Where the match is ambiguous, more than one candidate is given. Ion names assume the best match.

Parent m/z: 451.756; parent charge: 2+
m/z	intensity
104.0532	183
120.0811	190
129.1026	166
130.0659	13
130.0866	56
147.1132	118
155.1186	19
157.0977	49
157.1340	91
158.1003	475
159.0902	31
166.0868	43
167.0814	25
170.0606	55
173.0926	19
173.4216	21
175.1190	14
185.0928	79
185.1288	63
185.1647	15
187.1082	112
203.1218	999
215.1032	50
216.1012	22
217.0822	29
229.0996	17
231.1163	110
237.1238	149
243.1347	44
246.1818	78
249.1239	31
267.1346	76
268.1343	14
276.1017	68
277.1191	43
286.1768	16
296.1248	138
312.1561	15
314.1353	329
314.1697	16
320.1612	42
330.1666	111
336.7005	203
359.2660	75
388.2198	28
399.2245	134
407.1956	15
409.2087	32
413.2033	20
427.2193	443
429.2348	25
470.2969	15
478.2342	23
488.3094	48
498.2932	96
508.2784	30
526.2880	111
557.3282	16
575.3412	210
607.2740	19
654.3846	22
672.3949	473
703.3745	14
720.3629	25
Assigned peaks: 147.1132 is y1+ +K, 246.1818 is y2+ +V, 359.2660 is y3+ +L, 488.3094 is y4+ +E, 575.3412 is y5+ +S, 672.3949 is y6+ +P, 336.7005 is y6++, 231.1163 is b2+ +MV, 129.1026 is y1-H2O+, 130.0866 is y1-NH3+, 470.2969 is y4-H2O+, 557.3282 is y5-H2O+, 654.3846 is y6-H2O+, 203.1218 is a2+, 157.0977 is int(PS-CO), 167.0814 is int(PS-H2O), 185.0928 is int(PS), 217.0822 is int(SE), 243.1347 is int(EL), 296.1248 is int(PSE-H2O), 312.1561 is int(SEL-H2O), 314.1353 is int(PSE), 330.1666 is int(SEL), 413.2033 is int(VPSE), 427.2193 is int(PSEL), 429.2348 is int(SELV), 526.2880 is int(PSELV), 104.0532 is imm(M)
Plausible peptides:
1. MVPSELVK - 99%
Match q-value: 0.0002 | Neutral mass: 901.497 Da | Stretches of unproven order: M1-V2

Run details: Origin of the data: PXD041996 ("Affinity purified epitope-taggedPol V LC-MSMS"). Sample from Arabidopsis thaliana. RNA polymerase V was affinity purified from an Arabidopsis thaliana T87 cell line stably expressing FLAG-tagged NRPE1 and analysed by LC-MS/MS to confirm its subunit composition, supporting a cryo-EM structure of the Pol V elongation complex bound to KTF1. A single run was acquired. Sample conditions: strain: T87 cell line; material: cultured cells; genotype: stably expressing 3xFLAG-10xHis-NRPE1 and GFP; extract: anti-FLAG affinity purified Pol V complex; medium: JPL3 medium. The protein sample was treated with trypsin for digestion. Instrument: Q Exactive, HCD.